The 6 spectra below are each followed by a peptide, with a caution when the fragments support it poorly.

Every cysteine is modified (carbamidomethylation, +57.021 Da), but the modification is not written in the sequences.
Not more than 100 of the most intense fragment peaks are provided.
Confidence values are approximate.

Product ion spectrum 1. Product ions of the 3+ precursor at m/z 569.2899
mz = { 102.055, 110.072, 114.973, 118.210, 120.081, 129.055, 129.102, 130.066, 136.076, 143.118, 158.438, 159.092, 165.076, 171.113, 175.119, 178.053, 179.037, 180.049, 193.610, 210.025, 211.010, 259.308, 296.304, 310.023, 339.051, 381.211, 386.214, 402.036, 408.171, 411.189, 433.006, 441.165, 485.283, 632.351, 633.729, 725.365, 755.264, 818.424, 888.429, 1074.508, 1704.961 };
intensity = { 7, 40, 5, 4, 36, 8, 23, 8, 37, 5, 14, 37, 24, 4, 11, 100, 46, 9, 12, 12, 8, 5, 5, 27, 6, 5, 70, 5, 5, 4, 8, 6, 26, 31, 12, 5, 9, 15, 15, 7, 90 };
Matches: {"TNRPAQGYWFVPGGR": "90%"}
Cleavages seen: 6 of 14; Observed mass: 1704.848 Da
Annotation:
120.081 → imm(F)
136.076 → imm(Y)
159.092 → imm(W)
175.119 → y1
193.610 → y4++
386.214 → y4
485.283 → y5
632.351 → y6
725.365 → b7
818.424 → y7
888.429 → b8
1074.508 → b9

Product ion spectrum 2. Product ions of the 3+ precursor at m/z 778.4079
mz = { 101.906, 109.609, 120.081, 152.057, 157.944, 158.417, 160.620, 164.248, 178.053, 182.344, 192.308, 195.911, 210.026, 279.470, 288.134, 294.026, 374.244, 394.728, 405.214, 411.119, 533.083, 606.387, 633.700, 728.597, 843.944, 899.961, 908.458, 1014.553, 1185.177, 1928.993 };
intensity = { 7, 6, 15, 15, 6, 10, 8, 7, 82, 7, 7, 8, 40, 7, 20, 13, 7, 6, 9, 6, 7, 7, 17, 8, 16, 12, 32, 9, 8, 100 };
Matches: {"FSAVLEQGAIAAGSDDKAIDKAR": "60%"}
Observed mass: 2332.202 Da
Annotation:
120.081 → imm(F)
288.134 → b3-H2O
374.244 → y3
405.214 → b4
843.944 → y17++
899.961 → y18-NH3++
908.458 → y18++
1014.553 → y20++
1928.993 → y19

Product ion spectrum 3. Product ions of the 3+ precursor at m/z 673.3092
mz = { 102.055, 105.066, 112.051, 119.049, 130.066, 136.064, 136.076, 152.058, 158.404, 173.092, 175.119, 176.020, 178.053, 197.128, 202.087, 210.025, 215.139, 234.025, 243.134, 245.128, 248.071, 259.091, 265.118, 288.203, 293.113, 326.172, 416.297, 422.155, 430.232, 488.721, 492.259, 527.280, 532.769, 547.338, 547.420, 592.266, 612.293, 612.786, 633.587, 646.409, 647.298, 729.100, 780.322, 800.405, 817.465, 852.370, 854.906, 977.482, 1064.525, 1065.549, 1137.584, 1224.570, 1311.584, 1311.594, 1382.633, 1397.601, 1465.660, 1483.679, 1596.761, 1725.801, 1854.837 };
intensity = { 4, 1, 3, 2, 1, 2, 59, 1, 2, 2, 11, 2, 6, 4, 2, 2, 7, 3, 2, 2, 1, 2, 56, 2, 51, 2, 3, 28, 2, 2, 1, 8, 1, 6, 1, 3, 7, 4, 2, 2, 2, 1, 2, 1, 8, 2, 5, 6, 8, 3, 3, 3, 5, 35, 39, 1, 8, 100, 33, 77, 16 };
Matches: {"YEEITASCSCGNVMKIR": "99%"}
Cleavages seen: 14 of 16; Observed mass: 2016.906 Da
Annotation:
102.055 → imm(E)
136.076 → imm(Y)
173.092 → int(TA)
175.119 → y1
197.128 → int(IT-H2O)
215.139 → int(IT)
243.134 → int(EI)
248.071 → int(SC)
259.091 → int(EE)
265.118 → a2
288.203 → y2
293.113 → b2
416.297 → y3
422.155 → b3
532.769 → y9++
547.338 → y4
612.786 → y10++
646.409 → y5
647.298 → y11-H2O++
817.465 → y7
1064.525 → y9
1224.570 → y10
1311.594 → y11
1382.633 → y12
1465.660 → y13-H2O
1483.679 → y13
1596.761 → y14
1725.801 → y15
1854.837 → y16

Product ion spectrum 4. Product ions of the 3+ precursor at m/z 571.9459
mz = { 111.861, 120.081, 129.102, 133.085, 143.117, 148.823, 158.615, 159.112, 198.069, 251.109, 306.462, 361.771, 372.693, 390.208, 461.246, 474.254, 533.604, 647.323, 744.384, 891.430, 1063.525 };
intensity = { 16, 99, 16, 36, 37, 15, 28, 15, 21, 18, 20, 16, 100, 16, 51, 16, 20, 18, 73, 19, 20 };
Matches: {"GISYETATFPWAASGR": "90%"}
Cleavages seen: 6 of 15; Observed mass: 1712.816 Da
Annotation:
120.081 → imm(F)
143.117 → a2
372.693 → y7++
390.208 → y4
461.246 → y5
647.323 → y6
744.384 → y7
891.430 → y8
1063.525 → y10

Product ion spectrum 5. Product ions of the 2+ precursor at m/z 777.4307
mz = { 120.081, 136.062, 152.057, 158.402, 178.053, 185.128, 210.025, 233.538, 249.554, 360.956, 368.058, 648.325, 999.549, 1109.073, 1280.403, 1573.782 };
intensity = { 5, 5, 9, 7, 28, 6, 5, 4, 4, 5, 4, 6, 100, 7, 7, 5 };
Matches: {"LAEAGLPLNVEVNSK": "60%"}
Observed mass: 1552.847 Da
Annotation:
185.128 → b2
999.549 → y9

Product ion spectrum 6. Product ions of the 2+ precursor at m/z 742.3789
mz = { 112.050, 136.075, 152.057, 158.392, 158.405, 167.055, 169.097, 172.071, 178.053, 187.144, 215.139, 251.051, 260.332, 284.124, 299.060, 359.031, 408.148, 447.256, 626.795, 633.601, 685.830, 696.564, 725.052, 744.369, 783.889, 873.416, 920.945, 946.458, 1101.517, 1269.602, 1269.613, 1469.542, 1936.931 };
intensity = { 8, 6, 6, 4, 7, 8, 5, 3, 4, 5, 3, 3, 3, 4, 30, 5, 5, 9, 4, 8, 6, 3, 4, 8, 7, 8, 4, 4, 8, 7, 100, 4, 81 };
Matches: {"ITPADLEQNQQAR": "90%"}
Cleavages seen: 5 of 12; Observed mass: 1482.743 Da
Annotation:
187.144 → a2
215.139 → b2
284.124 → int(PAD)
626.795 → y11-NH3++
685.830 → y12++
744.369 → y6
873.416 → y7
1101.517 → y9
1269.613 → y11

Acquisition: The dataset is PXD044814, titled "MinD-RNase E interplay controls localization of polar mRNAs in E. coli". The sample was prepared from Escherichia coli. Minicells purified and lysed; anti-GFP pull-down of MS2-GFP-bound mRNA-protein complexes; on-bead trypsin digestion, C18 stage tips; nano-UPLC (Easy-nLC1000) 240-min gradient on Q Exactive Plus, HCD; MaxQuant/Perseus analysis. The peptides result from digestion with trypsin. Acquisition was done on Q Exactive Plus. Charge deconvolution was applied to those fragments whose charge was readable.